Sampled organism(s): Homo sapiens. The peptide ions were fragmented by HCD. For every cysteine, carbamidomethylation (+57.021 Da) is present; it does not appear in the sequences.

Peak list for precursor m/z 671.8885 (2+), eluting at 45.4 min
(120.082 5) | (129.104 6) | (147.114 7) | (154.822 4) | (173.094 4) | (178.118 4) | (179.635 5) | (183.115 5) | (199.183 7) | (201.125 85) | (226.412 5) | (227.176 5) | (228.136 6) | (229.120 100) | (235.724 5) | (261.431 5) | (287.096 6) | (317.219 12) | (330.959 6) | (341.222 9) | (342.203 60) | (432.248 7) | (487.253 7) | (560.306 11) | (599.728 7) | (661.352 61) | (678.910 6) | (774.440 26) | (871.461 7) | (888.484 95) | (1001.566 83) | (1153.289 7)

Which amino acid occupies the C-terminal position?
It is lysine (K).

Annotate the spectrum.
147.114 y(1) +K; 317.219 y(3) +GI; 432.248 y(4) +D; 560.306 y(5) +Q; 661.352 y(6) +T; 774.440 y(7) +L; 888.484 y(8) +N; 1001.566 y(9) +L; 229.120 b(2) +DL; 342.203 b(3) +I; 129.104 y(1)-H2O; 871.461 y(8)-NH3; 201.125 a(2); 199.183 LI-CO internal; 227.176 LI internal; 228.136 LN internal; 341.222 ILN internal

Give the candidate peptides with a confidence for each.
1. DLILNLTQDGIK | firm, 99%

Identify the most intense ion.
m/z 229.120: b(2), the first 2 residues (DL), charge 1+.

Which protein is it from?
Phagosome assembly factor 1 (PHAF1, Q9BSU1), residues 55 to 66.

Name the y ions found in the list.
y1, y3, y4, y5, y6, y7, y8 and y9.